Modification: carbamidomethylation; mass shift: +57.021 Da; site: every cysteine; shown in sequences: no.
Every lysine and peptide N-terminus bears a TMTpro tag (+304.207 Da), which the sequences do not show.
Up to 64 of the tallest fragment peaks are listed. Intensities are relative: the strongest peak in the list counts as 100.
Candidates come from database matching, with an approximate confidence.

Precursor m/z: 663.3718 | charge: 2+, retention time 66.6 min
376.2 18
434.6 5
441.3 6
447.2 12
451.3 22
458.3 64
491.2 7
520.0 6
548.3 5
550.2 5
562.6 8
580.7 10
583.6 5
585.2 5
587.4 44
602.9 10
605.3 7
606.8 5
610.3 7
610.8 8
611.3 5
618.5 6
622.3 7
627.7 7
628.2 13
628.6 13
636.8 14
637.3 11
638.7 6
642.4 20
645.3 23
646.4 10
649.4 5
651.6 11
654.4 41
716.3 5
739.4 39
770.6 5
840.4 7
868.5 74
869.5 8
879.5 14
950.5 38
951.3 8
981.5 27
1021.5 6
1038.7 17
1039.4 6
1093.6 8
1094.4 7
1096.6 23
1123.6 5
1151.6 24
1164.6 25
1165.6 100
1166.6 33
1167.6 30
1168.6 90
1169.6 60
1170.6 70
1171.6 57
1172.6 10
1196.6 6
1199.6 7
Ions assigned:
* 458.3 = y4
* 587.4 = y5 +E
* 879.5 = y7 +YE
* 950.5 = y8 +A
* 376.2 = b1 +A
* 447.2 = b2 +A
* 610.3 = b3 +Y
* 739.4 = b4 +E
* 868.5 = b5 +E
* 981.5 = b6 +L
* 1038.7 = b7 +G
* 1151.6 = b8 +L
* 441.3 = y4-NH3
* 1021.5 = b7-NH3
* 1123.6 = a8
* 654.4 = p-H2O++
* 869.5 = b5 isotope
* 951.3 = y8 isotope
Peptide candidates:
* AAYEELGLR (prob. 99%)
Mods: only the fixed ones
Molecular formula: C53[13C]7H97N13[15N]2O18
Precursor error: -1.6 ppm
Backbone bonds with an ion: 8 of 8
Source protein: Shikimate 5-dehydrogenase I alpha (KY5_1280c, A0A291Q464)
Location: 29-37
Precursor neutral mass: 1324.729 Da

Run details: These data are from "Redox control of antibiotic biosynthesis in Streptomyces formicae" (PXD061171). Source organism: Streptomyces formicae. Conditions of this sample: material: whole-cell biomass; medium: SFM agar; time: 5 days growth. Protein cleavage by trypsin. Spectra were recorded on Orbitrap Eclipse using CID fragmentation. Fragment m/z values are accurate only to about 0.5.